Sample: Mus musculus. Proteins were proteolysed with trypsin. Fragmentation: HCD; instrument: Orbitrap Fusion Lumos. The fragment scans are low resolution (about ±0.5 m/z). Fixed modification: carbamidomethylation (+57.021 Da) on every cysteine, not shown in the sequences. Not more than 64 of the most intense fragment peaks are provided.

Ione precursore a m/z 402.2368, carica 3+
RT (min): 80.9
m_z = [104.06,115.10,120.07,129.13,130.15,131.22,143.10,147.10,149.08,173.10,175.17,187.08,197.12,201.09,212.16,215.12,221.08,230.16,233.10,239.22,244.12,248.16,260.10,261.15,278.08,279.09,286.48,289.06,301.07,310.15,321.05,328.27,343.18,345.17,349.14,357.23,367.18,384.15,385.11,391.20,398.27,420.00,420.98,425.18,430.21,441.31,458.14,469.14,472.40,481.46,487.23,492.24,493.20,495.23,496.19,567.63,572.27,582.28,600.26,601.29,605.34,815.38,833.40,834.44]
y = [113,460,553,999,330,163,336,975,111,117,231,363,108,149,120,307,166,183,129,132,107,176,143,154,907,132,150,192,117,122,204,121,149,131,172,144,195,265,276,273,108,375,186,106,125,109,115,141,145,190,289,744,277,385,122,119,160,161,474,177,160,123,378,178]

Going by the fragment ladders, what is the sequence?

A precursor at m/z 402.2368 with charge 3+ means a neutral mass of 1203.689 Da.

The y-ion series, read from the C-terminus, with a start of 19.018 (water plus a proton):
y1 147.10: +128.08 = K/Q
y2 278.08: +130.98 = M
y3 391.20: +113.12 = L/I
y4 492.24: +101.04 = T
y5 605.34: +113.10 = L/I
y7 833.40: +228.06 = a mass that would fit D + L/I, or E + V, or M + P, or N + N
Step from the final y ion to the whole peptide (MH+): 371.30 = a gap that this step does not resolve

b ions in order from the N-terminus, measured from a proton (1.007):
b2 143.10: +142.09 = a gap consistent with A + A
b? 487.23: +344.13 = a gap that this step does not resolve
b? 600.26: +113.03 = L/I

Across the two ladders, b 143.10 to the complement of y 833.40: 229.20 = a mass that would fit D + N, or K/Q + T
Across the two ladders, b 487.23 to the complement of y 833.40: 114.93 = D

What the steps support is [142.09 Da][229.20 Da]DLLTLM(K/Q); they leave the rest open. L stands for leucine or isoleucine, which have the same mass.

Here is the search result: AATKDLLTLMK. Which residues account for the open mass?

- AA: calculated 142.074, observed 142.09
- TK: calculated 229.143, observed 229.20
The whole peptide comes to 1203.690 Da, against 1203.689 measured.

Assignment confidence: firm, 99%
What each peak is: 104.06 imm(M), 115.10 a2, 129.13 y1-H2O, 143.10 b2, 147.10 y1, 187.08 b4²⁺, 244.12 b3 or b5²⁺, 260.10 y2-H2O, 278.08 y2, 357.23 b7²⁺, 391.20 y3, 481.46 y8²⁺, 487.23 b5, 492.24 y4, 493.20 y4 13C, 567.63 y10²⁺, 582.28 b6-H2O, 600.26 b6, 601.29 b6 13C, 605.34 y5, 833.40 y7, 834.44 y7 13C